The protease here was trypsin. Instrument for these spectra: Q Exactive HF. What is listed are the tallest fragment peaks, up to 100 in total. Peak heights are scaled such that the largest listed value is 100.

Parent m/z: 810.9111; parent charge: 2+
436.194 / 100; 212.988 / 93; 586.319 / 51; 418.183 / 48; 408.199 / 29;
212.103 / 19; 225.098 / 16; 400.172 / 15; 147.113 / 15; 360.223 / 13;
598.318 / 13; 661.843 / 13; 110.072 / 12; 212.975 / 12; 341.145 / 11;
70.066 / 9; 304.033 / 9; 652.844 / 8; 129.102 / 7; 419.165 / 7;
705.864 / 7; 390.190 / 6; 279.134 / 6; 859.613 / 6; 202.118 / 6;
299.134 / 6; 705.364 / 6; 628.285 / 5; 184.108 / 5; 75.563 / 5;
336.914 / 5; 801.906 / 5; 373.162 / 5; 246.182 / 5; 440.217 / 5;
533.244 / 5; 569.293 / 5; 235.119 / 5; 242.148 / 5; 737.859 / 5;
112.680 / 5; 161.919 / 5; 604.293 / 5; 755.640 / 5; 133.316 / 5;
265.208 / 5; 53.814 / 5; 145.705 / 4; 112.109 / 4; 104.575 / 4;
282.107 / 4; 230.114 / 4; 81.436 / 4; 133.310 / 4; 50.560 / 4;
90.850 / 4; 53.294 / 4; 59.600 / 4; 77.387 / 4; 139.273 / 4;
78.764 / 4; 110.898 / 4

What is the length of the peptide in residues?
The peptide is 15 residues long.

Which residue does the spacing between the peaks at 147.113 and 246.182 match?
The spacing comes out at 99.069. That corresponds to valine (V), residue mass 99.068.

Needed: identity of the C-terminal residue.
Lysine, symbol K.

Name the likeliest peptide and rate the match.
NPSHPAFANVPENVK
Estimated probability: 0.99
Other possibilities: none

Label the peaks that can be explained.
[(70.066, "imm(P)"), (110.072, "imm(H)"), (129.102, "y1-H2O"), (147.113, "y1"), (184.108, "a2"), (212.103, "b2"), (225.098, "internal SH"), (235.119, "internal HP"), (246.182, "y2"), (282.107, "b3-NH3"), (299.134, "b3"), (341.145, "internal PEN"), (360.223, "y3"), (408.199, "a4"), (418.183, "b4-H2O"), (419.165, "b4-NH3"), (436.194, "b4"), (440.217, "internal NVPE"), (533.244, "b5"), (569.293, "y5-NH3"), (586.319, "y5"), (604.293, "b6"), (652.844, "y12-H2O++"), (661.843, "y12++"), (705.364, "y13++"), (705.864, "y13++ iso1"), (737.859, "b14++"), (801.906, "precursor-H2O++")]